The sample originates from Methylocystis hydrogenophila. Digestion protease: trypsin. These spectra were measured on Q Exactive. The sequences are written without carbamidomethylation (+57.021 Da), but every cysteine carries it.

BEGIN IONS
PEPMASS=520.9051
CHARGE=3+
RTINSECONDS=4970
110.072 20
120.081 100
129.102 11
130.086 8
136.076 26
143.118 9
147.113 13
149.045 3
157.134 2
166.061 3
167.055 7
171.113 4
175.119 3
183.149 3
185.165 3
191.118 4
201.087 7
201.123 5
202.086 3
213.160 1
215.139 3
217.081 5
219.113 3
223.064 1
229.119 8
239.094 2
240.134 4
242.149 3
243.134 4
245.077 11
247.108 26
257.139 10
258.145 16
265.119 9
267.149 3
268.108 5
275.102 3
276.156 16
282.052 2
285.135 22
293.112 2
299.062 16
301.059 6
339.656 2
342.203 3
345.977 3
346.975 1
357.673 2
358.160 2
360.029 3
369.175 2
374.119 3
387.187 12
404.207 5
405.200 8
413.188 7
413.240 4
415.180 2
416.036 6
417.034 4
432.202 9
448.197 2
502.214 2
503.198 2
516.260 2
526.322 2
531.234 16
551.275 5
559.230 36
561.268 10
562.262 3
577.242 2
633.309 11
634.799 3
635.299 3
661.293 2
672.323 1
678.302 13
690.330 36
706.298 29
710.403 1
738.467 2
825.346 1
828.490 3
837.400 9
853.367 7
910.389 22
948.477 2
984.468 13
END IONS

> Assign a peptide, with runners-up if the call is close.
EYFHFFGLDEEK
Assignment confidence: very strong, 99%

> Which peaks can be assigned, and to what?
147.113 y1, 276.156 y2, 405.200 y3, 633.309 y5, 690.330 y6, 837.400 y7, 984.468 y8, 561.268 y9++, 634.799 y10++, 293.112 b2, 577.242 b4, 129.102 y1-H2O, 130.086 y1-NH3, 258.145 y2-H2O, 387.187 y3-H2O, 502.214 y4-H2O, 503.198 y4-NH3, 672.323 y6-H2O, 275.102 b2-H2O, 559.230 b4-H2O, 706.298 b5-H2O, 853.367 b6-H2O, 910.389 b7-H2O, 265.119 a2, 143.118 internal GL-CO, 171.113 internal GL, 201.123 internal LD-CO, 217.081 internal DE-CO, 229.119 internal LD, 245.077 internal DE, 257.139 internal FH-CO, 285.135 internal FH, 358.160 internal LDE, 374.119 internal DEE, 415.180 internal GLDE, 432.202 internal FHF, 448.197 internal YFH, 110.072 immonium H, 120.081 immonium F, 136.076 immonium Y, 635.299 y10++ M+1